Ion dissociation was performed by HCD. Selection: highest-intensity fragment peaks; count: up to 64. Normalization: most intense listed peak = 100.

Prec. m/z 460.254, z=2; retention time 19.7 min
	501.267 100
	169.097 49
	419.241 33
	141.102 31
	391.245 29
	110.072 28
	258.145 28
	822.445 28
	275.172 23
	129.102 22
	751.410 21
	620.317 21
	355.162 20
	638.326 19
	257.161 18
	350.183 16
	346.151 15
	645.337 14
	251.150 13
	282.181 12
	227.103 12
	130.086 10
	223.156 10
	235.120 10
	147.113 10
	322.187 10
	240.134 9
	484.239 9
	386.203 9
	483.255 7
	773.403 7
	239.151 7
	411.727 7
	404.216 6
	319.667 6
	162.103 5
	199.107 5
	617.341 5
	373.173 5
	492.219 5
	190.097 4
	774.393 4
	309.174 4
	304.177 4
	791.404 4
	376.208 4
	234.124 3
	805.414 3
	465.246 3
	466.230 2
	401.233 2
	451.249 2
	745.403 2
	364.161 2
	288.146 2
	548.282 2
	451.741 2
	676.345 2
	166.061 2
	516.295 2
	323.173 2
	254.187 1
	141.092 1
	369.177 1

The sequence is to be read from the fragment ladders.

In neutral form, the 2+ precursor at m/z 460.254 has a mass of 918.493 Da.

y series read C-terminus first; origin at water plus a proton (19.018):
y1 147.113: +128.095 = K
y2 275.172: +128.059 = Q
y3 404.216: +129.044 = E
y4 501.267: +97.051 = P
y5 638.326: +137.059 = H
y6 751.410: +113.084 = L/I
y7 822.445: +71.035 = A
From the last y ion to the intact peptide (MH+): 97.06 = P

b series, read from the N-terminus, beginning at a proton (1.007):
b2 169.097: +168.090 = possibly A + P
b3 282.181: +113.084 = L/I
b4 419.241: +137.060 = H
b5 516.295: +97.054 = P
b6 645.337: +129.042 = E
Delta mass, final b ion to full peptide (MH+ minus water): 256.15 = possibly K + Q

The peptide in the match is PALHPEQK, at 918.492 Da by calculation. The masses do not tell L from I, so that choice is not read from the ladders.

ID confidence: 99%
Interpreted peaks: 501.267 y4 | 169.097 b2 | 419.241 b4 | 141.102 a2 | 391.245 a4 | 110.072 immonium H | 258.145 y2-NH3 | 822.445 y7 | 275.172 y2 | 129.102 y1-H2O | 751.410 y6 | 620.317 y5-H2O | 355.162 internal-PEQ | 638.326 y5 | 257.161 y2-H2O | 346.151 internal-HPE-H2O | 645.337 b6 | 251.150 internal-LH | 282.181 b3 | 227.103 internal-PE | 130.086 y1-NH3 | 223.156 internal-LH-CO | 235.120 internal-HP | 147.113 y1 | 322.187 internal-ALH | 484.239 y4-NH3 | 386.203 y3-H2O | 483.255 y4-H2O | 411.727 y7²⁺ | 404.216 y3 | 319.667 y5²⁺ | 199.107 internal-PE-CO | 617.341 a6 | 492.219 internal-HPEQ | 376.208 y6²⁺ | 805.414 y7-NH3 | 401.233 b4-H2O | 451.249 p-H2O²⁺ | 364.161 internal-HPE | 451.741 p-NH3²⁺ | 516.295 b5 | 323.173 b6²⁺ | 254.187 a3